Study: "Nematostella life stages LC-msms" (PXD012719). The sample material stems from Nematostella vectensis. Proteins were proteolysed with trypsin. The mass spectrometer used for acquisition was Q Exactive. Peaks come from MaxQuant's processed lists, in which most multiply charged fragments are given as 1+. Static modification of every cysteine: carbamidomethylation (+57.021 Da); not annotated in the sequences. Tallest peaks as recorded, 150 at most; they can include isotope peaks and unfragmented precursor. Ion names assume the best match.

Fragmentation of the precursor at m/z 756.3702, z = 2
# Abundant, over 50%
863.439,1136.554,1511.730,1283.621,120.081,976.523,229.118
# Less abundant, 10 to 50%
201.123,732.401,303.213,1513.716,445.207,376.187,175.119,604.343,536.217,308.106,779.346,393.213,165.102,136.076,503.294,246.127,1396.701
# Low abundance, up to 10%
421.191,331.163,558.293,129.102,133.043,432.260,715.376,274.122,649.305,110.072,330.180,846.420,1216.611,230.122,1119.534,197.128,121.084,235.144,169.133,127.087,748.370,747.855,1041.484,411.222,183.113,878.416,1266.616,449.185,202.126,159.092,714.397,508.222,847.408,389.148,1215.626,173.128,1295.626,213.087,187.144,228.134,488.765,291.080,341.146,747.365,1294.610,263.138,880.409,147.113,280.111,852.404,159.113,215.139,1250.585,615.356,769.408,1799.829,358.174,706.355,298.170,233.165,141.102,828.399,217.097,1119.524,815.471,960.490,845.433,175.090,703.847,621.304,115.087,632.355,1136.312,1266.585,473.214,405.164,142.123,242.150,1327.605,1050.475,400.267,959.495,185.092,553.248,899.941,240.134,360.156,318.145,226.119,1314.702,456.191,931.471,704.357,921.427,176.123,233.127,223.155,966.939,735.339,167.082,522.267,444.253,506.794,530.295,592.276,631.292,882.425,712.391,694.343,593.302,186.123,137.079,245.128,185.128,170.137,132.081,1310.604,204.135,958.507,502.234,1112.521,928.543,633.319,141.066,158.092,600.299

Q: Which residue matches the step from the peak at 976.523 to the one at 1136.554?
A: Peak-to-peak difference 160.031; matches cysteine (C) with carbamidomethylation, residue mass 160.031.

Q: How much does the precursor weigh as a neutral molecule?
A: 1510.726 Da; that is (m/z − 1.00728) times 2.

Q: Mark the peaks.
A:
175.119	y1+
303.213	y2+
432.260	y3+
503.294	y4+
604.343	y5+
732.401	y6+
863.439	y7+
976.523	y8+
488.765	y8++
1136.554	y9+
1283.621	y10+
1396.701	y11+
229.118	b2+
376.187	b3+
536.217	b4+
649.305	b5+
158.092	y1-NH3+
715.376	y6-NH3+
845.433	y7-H2O+
846.420	y7-NH3+
958.507	y8-H2O+
959.495	y8-NH3+
1119.524	y9-NH3+
1266.585	y10-NH3+
358.174	b3-H2O+
631.292	b5-H2O+
201.123	a2+
508.222	a4+
621.304	a5+
747.365	prec-H2O++
747.855	prec-NH3++
1511.730	prec+
246.127	internal-CI-CO
274.122	internal-CI
280.111	internal-FC-CO
308.106	internal-FC
405.164	internal-CIM
421.191	internal-LFC
120.081	imm(F)
133.043	imm(C(cam))
121.084	imm(F) 13C
176.123	y1+ 13C
202.126	a2+ 13C
230.122	b2+ 13C
960.490	y8-NH3+ 13C

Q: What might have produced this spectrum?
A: DLFCIMQTAEKR, 99%

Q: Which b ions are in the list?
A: b2, b3, b4 and b5.

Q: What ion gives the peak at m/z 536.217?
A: The peak at m/z 536.217 is assigned to b4+, which represents the first 4 residues (DLFC), charge 1+.

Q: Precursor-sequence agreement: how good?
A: The computed m/z is 756.3709; the error is therefore -0.9 ppm.

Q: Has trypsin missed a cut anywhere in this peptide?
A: The count is 1, after K11.